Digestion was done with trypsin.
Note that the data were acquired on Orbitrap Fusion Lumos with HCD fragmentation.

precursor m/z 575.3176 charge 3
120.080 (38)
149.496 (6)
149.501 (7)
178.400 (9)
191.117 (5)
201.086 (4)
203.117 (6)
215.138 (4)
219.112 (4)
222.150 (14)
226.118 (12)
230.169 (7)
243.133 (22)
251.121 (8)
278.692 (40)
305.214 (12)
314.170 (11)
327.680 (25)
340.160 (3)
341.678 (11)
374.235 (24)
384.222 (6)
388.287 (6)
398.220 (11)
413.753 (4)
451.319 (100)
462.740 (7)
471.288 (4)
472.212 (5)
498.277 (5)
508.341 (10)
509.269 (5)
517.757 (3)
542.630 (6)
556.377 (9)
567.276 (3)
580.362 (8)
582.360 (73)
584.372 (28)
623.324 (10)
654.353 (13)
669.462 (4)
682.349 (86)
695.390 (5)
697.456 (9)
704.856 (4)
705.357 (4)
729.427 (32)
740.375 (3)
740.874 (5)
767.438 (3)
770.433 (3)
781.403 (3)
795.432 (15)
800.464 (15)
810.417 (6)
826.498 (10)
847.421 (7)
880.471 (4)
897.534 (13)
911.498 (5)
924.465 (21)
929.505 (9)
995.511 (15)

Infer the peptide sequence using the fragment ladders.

In neutral form, the 3+ precursor at m/z 575.3176 has a mass of 1722.931 Da.

y-ion series, C-terminus onward, starting at 19.018 (water plus a proton):
y1 451.319: +432.301 = K(+304.21)
y2 582.360: +131.041 = M
y3 729.427: +147.067 = F
y4 800.464: +71.037 = A
y5 929.505: +129.041 = E
From the final y ion to the whole peptide (MH+): 794.43 = an unassigned stretch

b ions in order from the N-terminus, measured from a proton (1.007):
b1 472.212: +471.205 = S(+79.97) with the terminal +304.21
b3 682.349: +210.137 = a gap (could be L/I + P, in either order)
b4 795.432: +113.083 = L/I
b6 995.511: +200.079 = a gap (could be A + E, in either order)
Difference between MH+ less water and the last b ion: 710.42 = an unassigned stretch

Together the steps give (+304.21)-S(+79.97)[210.137 Da]LEAFMK(+304.21), with each open stretch written as its mass. Mass does not tell L from I, so L stands for either.

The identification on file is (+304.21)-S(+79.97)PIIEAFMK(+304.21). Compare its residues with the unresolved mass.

210.137 = PI (calculated 210.137)
Peptide mass: 1722.928 Da (calculated).

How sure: 99%
Explained peaks: 451.319 is y1, 582.360 is y2, 729.427 is y3, 800.464 is y4, 929.505 is y5, 472.212 is b1, 682.349 is b3, 795.432 is b4, 995.511 is b6, 911.498 is y5-H2O, 471.288 is b2-H3PO4, 584.372 is b3-H3PO4, 697.456 is b4-H3PO4, 826.498 is b5-H3PO4, 897.534 is b6-H3PO4, 654.353 is a3, 767.438 is a4, 191.117 is internal AF-CO, 201.086 is internal EA, 215.138 is internal IE-CO, 219.112 is internal AF, 243.133 is internal IE, 314.170 is internal IEA, 120.080 is imm(F), 305.214 is intact tag